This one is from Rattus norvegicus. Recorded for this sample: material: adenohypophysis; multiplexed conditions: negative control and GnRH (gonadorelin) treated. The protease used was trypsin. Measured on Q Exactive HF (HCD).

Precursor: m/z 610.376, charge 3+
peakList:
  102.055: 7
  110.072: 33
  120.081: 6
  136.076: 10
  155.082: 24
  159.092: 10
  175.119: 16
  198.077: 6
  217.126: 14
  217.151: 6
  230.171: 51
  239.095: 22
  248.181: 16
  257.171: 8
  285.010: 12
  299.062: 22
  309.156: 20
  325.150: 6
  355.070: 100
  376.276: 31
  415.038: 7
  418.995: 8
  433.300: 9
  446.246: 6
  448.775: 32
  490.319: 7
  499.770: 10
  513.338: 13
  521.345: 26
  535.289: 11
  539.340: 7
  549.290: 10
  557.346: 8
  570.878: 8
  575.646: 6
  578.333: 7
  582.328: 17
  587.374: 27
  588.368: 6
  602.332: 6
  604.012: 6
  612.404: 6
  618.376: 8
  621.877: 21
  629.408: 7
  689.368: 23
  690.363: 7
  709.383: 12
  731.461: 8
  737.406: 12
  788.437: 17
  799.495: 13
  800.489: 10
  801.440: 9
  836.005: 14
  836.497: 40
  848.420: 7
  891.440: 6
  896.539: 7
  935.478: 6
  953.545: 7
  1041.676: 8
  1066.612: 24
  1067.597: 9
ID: [TMT6plex]-SGSVEVPK[TMT6plex]PNK[TMT6plex] (prob. 99%)
PTMs: a TMT 6/10/11-plex tag on the N-terminus, a TMT 6/10/11-plex tag on K8 and a TMT 6/10/11-plex tag on K11
Chemical formula: C73[13C]12H144N17[15N]3O23
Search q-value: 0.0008
Explained peaks: [(102.055, "Imm-E"), (230.171, "whole tag"), (376.276, "y1"), (490.319, "y2"), (521.345, "y5 2+"), (570.878, "y6 2+"), (587.374, "y3"), (621.877, "b8 2+"), (689.368, "b5"), (788.437, "b6"), (1041.676, "y5")]